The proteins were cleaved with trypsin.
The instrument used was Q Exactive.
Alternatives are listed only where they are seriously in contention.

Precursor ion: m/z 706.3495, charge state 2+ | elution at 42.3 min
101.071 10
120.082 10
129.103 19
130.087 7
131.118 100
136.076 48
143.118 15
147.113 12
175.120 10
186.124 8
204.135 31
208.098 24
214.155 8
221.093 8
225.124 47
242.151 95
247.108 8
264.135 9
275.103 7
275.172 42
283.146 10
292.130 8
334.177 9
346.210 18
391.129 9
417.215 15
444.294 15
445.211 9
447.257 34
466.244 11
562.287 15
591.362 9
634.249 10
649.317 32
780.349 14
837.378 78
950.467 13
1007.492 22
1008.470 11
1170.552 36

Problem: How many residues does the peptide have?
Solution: The peptide has 14 residues.

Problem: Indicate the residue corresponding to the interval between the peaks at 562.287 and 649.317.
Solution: The peaks are 87.030 apart, matching serine (S) with residue mass 87.032.

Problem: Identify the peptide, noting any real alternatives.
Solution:
* LQYGIGMSDTAAGK (confidence 99%)

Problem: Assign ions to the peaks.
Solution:
m/z 101.07: imm Q
m/z 129.10: y1-H2O+
m/z 130.09: y1-NH3+
m/z 136.08: imm Y
m/z 147.11: y1+
m/z 186.12: y2-H2O+
m/z 204.14: y2+
m/z 214.16: a2+
m/z 221.09: YG internal
m/z 225.12: b2-NH3+
m/z 242.15: b2+
m/z 264.14: QY-CO internal
m/z 275.17: y3+
m/z 292.13: QY internal
m/z 334.18: YGI internal
m/z 346.21: y4+
m/z 391.13: GMSD internal
m/z 445.21: b4-NH3+
m/z 447.26: y5+
m/z 562.29: y6+
m/z 649.32: y7+
m/z 780.35: y8+
m/z 837.38: y9+
m/z 950.47: y10+
m/z 1007.49: y11+
m/z 1170.55: y12+

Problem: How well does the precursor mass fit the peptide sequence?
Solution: The expected m/z is 706.3479, making the error +2.2 ppm.

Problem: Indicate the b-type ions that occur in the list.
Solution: b2.

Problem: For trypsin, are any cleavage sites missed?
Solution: Zero.